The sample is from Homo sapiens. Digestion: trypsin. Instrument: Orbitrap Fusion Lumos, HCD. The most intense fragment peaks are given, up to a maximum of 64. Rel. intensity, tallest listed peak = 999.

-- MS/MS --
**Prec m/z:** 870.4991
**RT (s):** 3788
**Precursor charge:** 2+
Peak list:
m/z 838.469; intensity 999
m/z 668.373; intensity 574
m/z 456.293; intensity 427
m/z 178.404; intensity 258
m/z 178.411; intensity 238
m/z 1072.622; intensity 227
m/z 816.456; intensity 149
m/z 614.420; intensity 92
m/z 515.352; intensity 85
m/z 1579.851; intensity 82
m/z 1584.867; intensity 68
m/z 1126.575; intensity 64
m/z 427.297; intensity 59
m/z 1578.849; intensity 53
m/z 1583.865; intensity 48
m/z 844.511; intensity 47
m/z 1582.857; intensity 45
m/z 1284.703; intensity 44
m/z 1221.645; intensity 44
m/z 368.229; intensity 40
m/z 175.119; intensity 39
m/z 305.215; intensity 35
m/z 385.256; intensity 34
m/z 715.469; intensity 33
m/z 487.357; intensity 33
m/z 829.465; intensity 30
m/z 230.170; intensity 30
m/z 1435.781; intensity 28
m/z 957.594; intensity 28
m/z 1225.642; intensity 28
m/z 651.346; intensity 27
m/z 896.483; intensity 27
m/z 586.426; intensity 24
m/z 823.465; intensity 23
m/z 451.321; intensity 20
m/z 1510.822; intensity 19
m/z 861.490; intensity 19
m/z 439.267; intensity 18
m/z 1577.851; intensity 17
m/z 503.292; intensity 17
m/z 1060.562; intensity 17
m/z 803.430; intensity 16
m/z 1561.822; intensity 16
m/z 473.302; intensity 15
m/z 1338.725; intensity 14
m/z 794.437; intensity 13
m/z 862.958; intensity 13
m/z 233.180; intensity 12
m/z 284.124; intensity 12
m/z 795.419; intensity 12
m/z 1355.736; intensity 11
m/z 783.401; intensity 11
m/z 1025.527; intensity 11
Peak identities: 175.119: y1; 284.124: internal-PDA; 305.215: cleaved tag; 368.229: y3-NH3; 385.256: y3; 439.267: y4-NH3; 456.293: y4; 487.357: a2; 515.352: b2; 586.426: a3; 614.420: b3; 651.346: y6-NH3; 668.373: y6; 715.469: b4; 783.401: y7; 844.511: b5; 861.490: precursor-H2O(2+); 896.483: y8; 957.594: b6; 1025.527: y9; 1072.622: b7; 1126.575: y10; 1225.642: y11; 1284.703: b9; 1338.725: y12; 1355.736: b10
Interpretation: [TMTpro]-PLVTELDPDAPIR
Confidence: 99%
PTMs: a TMTpro tag on the N-terminus
Formula: C72[13C]7H131N17[15N]2O24
Calculated mass: 1738.9790 Da
Precursor error: +2.7 ppm
Explained intensity: 46%
Backbone bonds with an ion: 10 of 12
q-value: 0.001
Protein match: Nuclear pore complex protein Nup107 (NUP107, P57740)
Protein positions: 318-330
Taxon: Homo sapiens
Observed mass: 1738.984 Da
Residues whose order the peaks leave open: P8-D9, P11-I12